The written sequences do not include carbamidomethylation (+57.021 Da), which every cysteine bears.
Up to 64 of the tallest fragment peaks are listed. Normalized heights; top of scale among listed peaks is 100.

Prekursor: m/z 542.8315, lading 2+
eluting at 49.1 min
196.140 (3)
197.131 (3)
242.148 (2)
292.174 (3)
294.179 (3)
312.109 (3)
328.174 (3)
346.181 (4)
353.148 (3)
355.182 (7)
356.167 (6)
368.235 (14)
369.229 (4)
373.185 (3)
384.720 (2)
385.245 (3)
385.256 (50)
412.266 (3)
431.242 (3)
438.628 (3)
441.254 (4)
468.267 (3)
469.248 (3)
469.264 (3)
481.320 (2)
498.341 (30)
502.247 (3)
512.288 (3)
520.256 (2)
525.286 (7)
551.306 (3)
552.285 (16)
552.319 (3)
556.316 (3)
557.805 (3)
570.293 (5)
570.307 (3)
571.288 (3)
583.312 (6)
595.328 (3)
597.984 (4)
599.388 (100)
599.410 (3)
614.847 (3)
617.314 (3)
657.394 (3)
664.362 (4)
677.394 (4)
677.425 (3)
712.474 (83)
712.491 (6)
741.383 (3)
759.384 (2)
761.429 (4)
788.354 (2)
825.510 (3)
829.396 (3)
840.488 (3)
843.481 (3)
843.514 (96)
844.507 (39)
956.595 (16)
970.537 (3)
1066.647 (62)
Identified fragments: y3 +PIR at 385.256; y4 +I at 498.341; y5 +T at 599.388; y6 +L at 712.474; y7 +M at 843.514; y8 +L at 956.595; b2 +QL at 242.148; b3 +M at 373.185; y3-17 at 368.235; y4-17 at 481.320; y7-18 at 825.510; b3-18 at 355.182; b3-17 at 356.167; b4-18 at 468.267; b4-17 at 469.248; b5-17 at 570.293; int MLT at 346.181
Best hit: QLMLTIPIR - 0.99
Precursor error: +0.9 ppm | Explained intensity: 62% | Bonds covered: 6 of 8 | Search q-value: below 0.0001 | Order taken from the database: P7-R9

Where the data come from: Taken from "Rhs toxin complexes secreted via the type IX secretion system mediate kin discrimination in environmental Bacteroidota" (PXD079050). This sample is of Chryseobacterium nematophagum origin. Sample conditions: material: culture supernatant (secreted proteins); time: overnight culture; extract: TCA precipitation. Digested with trypsin. Instrument of acquisition: timsTOF HT.